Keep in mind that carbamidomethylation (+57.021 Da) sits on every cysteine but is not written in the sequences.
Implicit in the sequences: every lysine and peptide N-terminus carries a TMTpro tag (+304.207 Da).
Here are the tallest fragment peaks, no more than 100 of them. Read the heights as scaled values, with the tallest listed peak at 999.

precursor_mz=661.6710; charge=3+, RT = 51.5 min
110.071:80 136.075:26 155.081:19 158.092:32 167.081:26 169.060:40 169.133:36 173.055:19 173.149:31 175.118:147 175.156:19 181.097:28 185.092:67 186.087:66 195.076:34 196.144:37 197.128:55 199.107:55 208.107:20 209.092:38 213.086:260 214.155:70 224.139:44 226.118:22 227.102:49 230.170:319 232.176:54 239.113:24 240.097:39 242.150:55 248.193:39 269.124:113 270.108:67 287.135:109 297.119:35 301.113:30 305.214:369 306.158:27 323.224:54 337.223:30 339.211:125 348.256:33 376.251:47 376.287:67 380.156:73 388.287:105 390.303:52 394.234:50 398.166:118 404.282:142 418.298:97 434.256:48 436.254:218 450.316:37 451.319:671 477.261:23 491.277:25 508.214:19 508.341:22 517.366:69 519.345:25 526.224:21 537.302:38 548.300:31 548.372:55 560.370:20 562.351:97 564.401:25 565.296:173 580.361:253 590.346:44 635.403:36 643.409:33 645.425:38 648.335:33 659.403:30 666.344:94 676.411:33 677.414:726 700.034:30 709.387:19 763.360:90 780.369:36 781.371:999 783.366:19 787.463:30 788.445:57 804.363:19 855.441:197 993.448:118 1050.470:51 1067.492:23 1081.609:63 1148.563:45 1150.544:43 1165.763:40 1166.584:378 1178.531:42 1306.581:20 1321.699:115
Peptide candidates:
- METDPDGQQPEK	99%
Calculated mass: 1981.9912 Da | Precursor error: -0.0 ppm | Explained intensity: 57% | Bond coverage: 10 of 11 | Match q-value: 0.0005 | Protein's organism: Mus musculus | Order taken from the database: P5-D6
Peak assignments:
int(GQ-CO): 158.092
int(DG): 173.055
int(DP-CO): 185.092
int(GQ): 186.087
int(PE-CO): 199.107
int(PE-H2O): 209.092
int(DP): 213.086
int(QP): 226.118
int(PE): 227.102
int(PDG): 270.108
int(DGQ): 301.113
tag ion: 305.214
y3++: 339.211
y4-H2O++: 394.234
int(PDGQ): 398.166
b1: 436.254
y1: 451.319
int(PDGQQ): 526.224
a2: 537.302
y2-H2O: 562.351
b2: 565.296
y2: 580.361
b3-H2O: 648.335
y3-H2O: 659.403
b3: 666.344
y3: 677.414
b4-H2O: 763.360
b4: 781.371
y4-H2O: 787.463
y4-NH3: 788.445
b6: 993.448
b7: 1050.470
b8: 1178.531
b9: 1306.581

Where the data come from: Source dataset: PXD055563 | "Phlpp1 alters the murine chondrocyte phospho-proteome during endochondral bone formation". The sample was sourced from Mus musculus. The sample: material: chondrocytes; extract: total protein (unenriched); fraction: 02. enzyme=trypsin. These spectra were measured on Orbitrap Fusion Lumos.